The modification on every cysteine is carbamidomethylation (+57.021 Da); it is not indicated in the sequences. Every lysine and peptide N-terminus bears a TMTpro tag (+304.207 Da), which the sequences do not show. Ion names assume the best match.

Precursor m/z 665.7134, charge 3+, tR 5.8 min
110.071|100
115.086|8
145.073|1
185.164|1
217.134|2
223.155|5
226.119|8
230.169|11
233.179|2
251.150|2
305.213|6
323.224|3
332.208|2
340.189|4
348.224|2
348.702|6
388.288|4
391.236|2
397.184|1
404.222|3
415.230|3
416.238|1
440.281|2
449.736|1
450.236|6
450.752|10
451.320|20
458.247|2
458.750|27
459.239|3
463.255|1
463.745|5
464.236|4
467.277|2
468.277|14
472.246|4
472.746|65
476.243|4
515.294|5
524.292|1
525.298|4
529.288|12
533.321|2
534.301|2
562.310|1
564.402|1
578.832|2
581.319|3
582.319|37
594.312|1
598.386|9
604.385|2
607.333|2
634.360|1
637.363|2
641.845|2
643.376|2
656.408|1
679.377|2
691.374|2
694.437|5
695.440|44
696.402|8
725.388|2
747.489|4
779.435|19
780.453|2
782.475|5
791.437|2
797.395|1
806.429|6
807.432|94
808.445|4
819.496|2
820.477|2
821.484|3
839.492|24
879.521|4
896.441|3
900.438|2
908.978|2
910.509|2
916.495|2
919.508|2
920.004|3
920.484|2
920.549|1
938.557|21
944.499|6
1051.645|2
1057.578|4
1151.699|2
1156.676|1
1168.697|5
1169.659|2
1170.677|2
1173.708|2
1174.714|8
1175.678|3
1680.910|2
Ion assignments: {"y1": 451.320, "y2": 598.386, "y3": 695.440, "y3++": 348.224, "y4": 782.475, "y5": 839.492, "y6": 938.557, "y7": 1051.645, "b1": 468.277, "b2": 525.298, "b3": 582.319, "b4": 679.377, "b5": 807.432, "b6": 944.499, "b6++": 472.746, "b7": 1057.578, "b7++": 529.288, "b8++": 578.832, "b9++": 607.333, "y5-H2O": 821.484, "y6-H2O": 920.549, "y8-H2O": 1170.677, "b6-H2O++": 463.745, "b6-NH3++": 464.236, "b10-H2O++": 641.845, "a1": 440.281, "a5": 779.435, "a6": 916.495, "int HI-CO": 223.155, "int PQ": 226.119, "int HI": 251.150, "imm. H": 110.071, "intact tag": 305.213}
Candidate sequences:
1. YGGPQHIVGSPFK (prob. 0.99)
PTMs: only the fixed ones; Theoretical neutral mass: 1994.1235 Da; Explained intensity: 71%; Backbone bonds with an ion: 12 of 12; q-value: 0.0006; Protein match: Filamin-C (FLNC, Q14315); Location: 2577-2589; Neutral mass: 1994.118 Da; Order not shown by the fragments: none

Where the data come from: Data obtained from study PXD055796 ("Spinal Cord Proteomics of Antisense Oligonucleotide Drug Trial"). This one is from Homo sapiens. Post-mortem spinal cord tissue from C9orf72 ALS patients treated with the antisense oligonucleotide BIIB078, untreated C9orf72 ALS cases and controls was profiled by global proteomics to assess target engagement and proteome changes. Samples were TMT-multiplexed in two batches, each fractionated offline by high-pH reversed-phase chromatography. Sample conditions: run type: fraction series; material: spinal cord tissue; extract: high-pH reversed-phase peptide fraction; fraction: 25. Digestion protease: trypsin. These are HCD spectra acquired on Orbitrap Astral.